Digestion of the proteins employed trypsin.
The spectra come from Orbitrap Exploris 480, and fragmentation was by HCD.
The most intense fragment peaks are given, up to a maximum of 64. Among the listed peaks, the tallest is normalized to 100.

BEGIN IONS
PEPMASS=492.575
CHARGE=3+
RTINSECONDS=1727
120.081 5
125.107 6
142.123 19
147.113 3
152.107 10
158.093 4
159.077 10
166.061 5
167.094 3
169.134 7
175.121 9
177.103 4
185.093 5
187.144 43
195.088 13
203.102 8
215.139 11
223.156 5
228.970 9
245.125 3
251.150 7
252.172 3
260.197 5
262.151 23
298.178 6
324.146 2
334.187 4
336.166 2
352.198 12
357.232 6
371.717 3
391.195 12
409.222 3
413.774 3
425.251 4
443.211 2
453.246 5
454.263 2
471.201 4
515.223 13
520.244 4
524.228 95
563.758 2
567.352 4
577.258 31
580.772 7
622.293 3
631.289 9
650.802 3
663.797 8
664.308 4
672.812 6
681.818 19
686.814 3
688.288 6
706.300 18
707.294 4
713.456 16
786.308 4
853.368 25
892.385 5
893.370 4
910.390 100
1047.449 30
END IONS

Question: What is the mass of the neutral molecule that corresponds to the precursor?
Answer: 1474.703 Da, which is the difference m/z − 1.00728 multiplied by 3.

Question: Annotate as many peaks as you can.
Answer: y_1 at 175.121; y_2 at 262.151; y_3 at 391.195; y_5 at 577.258; y_6 at 706.300; y_7 at 853.368; y_8 at 910.390; y_9 at 1047.449; y_9^2 at 524.228; y_10^2 at 580.772; y_11^2 at 631.289; y_12^2 at 681.818; b_2 at 215.139; y_1-17 at 158.093; y_2-17 at 245.125; y_6-18 at 688.288; y_8-18 at 892.385; y_8-17 at 893.370; y_9-18^2 at 515.223; y_11-18^2 at 622.293; y_12-18^2 at 672.812; b_3-18 at 298.178; a_2 at 187.144; int HG-28 at 167.094; int TT-18 at 185.093; int HG at 195.088; int TT at 203.102; int IH-28 at 223.156; int IH at 251.150; int TIH-18 at 334.187; int TIH at 352.198; int TIHG at 409.222; int TTIH at 453.246; int HGFE at 471.201; imm. F at 120.081

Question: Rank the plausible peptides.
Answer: LTTIHGFEGEESR
Posterior probability: 99%

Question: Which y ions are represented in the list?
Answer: y1, y2, y3, y5, y6, y7, y8, y9, y10, y11 and y12.

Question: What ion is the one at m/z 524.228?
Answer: m/z 524.228 corresponds to y_9^2, i.e. the last 9 residues (HGFEGEESR), charge 2+.